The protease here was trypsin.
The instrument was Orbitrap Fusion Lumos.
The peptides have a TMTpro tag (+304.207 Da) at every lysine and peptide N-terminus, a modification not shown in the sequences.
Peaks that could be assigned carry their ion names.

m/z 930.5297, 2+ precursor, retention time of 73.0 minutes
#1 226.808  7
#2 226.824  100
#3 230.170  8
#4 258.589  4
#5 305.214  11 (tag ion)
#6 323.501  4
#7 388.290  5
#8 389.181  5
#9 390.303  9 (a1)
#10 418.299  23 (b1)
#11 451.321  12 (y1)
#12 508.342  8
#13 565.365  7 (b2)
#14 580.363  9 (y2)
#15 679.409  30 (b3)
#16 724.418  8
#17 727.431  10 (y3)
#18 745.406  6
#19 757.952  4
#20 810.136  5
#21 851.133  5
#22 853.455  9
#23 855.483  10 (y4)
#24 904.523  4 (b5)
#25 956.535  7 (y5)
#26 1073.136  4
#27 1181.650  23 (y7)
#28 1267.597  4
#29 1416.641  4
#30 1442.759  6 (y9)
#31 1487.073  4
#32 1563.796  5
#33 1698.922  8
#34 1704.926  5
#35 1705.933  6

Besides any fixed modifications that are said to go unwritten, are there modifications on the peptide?
Nope.

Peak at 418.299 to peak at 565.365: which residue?
Subtraction gives 147.066, which matches the residue mass of phenylalanine (F) (147.068).

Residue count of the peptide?
Peptide length = 10 residues.

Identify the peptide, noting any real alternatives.
IFNPQTQFEK
Est. probability: 99%

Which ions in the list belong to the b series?
b1, b2, b3 and b5.

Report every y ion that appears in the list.
y1, y2, y3, y4, y5, y7 and y9.

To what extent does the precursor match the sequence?
The error is +0.5 ppm relative to the theoretical m/z of 930.5292.